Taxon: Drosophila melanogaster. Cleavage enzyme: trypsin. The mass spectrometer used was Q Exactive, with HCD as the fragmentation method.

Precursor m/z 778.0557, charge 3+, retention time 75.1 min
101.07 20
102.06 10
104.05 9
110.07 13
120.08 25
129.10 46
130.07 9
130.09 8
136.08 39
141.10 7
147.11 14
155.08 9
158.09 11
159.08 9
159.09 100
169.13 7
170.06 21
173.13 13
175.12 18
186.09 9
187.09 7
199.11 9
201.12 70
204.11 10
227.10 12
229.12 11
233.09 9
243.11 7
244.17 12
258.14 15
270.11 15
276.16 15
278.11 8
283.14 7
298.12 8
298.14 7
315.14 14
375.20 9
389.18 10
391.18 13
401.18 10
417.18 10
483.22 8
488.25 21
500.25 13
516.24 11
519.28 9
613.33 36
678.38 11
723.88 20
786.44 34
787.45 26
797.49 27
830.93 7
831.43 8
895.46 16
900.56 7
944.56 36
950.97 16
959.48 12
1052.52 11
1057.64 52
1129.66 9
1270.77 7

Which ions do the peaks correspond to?
147.11	y1 +K
276.16	y2 +E
391.18	y3 +D
519.28	y4 +K
786.44	y7 +PGL
723.88	y12 2+
830.93	y14 2+ +VD
895.46	y15 2+ +E
959.48	y16 2+ +Q
1052.52	y17 2+ +W
229.12	b2 +DI
129.10	y1-H2O
130.09	y1-NH3
258.14	y2-H2O
187.09	y3-H2O 2+
950.97	y16-NH3 2+
201.12	a2
401.18	int. RDE
101.07	imm(Q)
102.06	imm(E)
120.08	imm(F)
159.09	imm(W)
831.43	y14 2+ M+1

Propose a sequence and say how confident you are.
DIWQEVDFRDEIPGLKDEK
Chance of being right: 99%

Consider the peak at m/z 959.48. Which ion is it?
Ion y16 2+ is the peak at m/z 959.48: the last 16 residues (QEVDFRDEIPGLKDEK), charge 2+.